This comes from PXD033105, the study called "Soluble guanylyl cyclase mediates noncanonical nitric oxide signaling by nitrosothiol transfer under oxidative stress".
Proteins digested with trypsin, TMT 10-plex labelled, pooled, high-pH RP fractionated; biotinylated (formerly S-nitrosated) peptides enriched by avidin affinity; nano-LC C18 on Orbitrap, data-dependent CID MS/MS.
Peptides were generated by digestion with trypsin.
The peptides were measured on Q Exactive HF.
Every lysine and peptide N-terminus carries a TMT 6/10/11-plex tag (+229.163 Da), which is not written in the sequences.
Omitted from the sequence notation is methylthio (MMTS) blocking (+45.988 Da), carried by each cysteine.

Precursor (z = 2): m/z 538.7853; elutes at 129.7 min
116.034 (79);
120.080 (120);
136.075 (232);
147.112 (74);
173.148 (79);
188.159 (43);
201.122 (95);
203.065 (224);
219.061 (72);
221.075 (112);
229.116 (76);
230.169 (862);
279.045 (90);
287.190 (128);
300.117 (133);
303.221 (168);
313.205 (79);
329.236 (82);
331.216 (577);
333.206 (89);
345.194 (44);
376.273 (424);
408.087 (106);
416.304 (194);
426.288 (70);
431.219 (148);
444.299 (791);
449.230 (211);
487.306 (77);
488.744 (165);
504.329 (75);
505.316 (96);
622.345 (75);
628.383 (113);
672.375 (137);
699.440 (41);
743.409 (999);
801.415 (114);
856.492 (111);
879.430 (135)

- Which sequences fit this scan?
  TIPSDLDS, very strong, 98%

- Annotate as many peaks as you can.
  201.122: internal DL-28
203.065: y2-18
221.075: y2
229.116: internal DL
230.169: cleaved tag
300.117: internal PSD
303.221: a1
331.216: b1
416.304: a2
426.288: b2-18
444.299: b2
628.383: b4
743.409: b5
856.492: b6

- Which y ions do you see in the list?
  y2.

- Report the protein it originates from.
  Receptor expression-enhancing protein 4 (Reep4, Q4QQW1, Rattus norvegicus), residues 250 to 257.